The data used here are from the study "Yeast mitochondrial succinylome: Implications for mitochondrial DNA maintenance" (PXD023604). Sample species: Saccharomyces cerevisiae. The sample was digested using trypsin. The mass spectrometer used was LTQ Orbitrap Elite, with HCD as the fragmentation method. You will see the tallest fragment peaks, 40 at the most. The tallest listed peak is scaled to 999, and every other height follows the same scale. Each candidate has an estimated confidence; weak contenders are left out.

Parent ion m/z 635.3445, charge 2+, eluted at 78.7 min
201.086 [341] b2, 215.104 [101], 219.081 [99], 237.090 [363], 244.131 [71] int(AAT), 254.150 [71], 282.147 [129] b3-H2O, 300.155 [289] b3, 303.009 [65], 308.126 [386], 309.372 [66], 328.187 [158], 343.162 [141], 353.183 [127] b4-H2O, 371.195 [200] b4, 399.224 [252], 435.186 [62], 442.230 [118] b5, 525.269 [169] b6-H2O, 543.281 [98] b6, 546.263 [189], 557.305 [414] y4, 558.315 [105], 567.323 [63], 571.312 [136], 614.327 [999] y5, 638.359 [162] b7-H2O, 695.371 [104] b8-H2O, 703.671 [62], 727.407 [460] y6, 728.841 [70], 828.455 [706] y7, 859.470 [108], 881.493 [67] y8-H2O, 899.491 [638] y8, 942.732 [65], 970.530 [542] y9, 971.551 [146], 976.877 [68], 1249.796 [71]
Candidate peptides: {"EAVAATLGPK(+100.02)GR": "90%"}
Precursor error: +1.6 ppm; Matched intensity: 66%; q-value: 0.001; Observed mass: 1268.674 Da; Cleavage: one end was not made by the enzyme; Residues the ladder does not order: E1-A2, P9-R12